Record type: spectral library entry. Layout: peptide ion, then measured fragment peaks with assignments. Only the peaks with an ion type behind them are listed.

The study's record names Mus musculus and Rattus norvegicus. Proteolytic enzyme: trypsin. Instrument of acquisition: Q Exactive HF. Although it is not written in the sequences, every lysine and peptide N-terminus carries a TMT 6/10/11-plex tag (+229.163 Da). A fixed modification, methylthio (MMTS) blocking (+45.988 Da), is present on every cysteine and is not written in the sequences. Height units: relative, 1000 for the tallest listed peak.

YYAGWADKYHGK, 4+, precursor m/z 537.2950
• Masse 230.169 Int. 1000 "intact tag"
• Masse 433.294 Int. 488 "y2"
• Masse 159.091 Int. 414 "imm W"
• Masse 136.075 Int. 266 "imm Y"
• Masse 684.351 Int. 266 "b4"
• Masse 110.071 Int. 255 "imm H"
• Masse 393.231 Int. 248 "b1"
• Masse 707.377 Int. 159 "b8++"
• Masse 638.869 Int. 156 "y7++"
• Masse 556.293 Int. 149 "b2"
• Masse 570.353 Int. 120 "y3"
• Masse 365.236 Int. 97 "a1"
• Masse 627.331 Int. 96 "b3"
• Masse 376.273 Int. 91 "y1"
• Masse 789.410 Int. 88 "b9++ iso1"
• Masse 528.298 Int. 84 "a2"
• Masse 603.854 Int. 83 "y6++ iso1"
• Masse 788.909 Int. 80 "b9++"
• Masse 285.680 Int. 75 "y3++"
• Masse 545.839 Int. 69 "y5++"
• Masse 544.326 Int. 67 "internal ADK"
• Masse 603.353 Int. 60 "y6++"
• Masse 1056.494 Int. 51 "b7"
• Masse 364.229 Int. 49 "y5+++"
• Masse 473.290 Int. 44 "internal DK"
• Masse 733.417 Int. 38 "y4"
• Masse 402.571 Int. 26 "y6+++"
• Masse 842.436 Int. 23 "a5"
• Masse 870.428 Int. 21 "b5"
• Masse 426.250 Int. 21 "y7+++"
• Masse 488.277 Int. 19 "y8+++"
• Masse 367.210 Int. 18 "y4++"
• Masse 599.335 Int. 18 "a3"
• Masse 636.352 Int. 16 "internal DKY"
P(correct): 0.99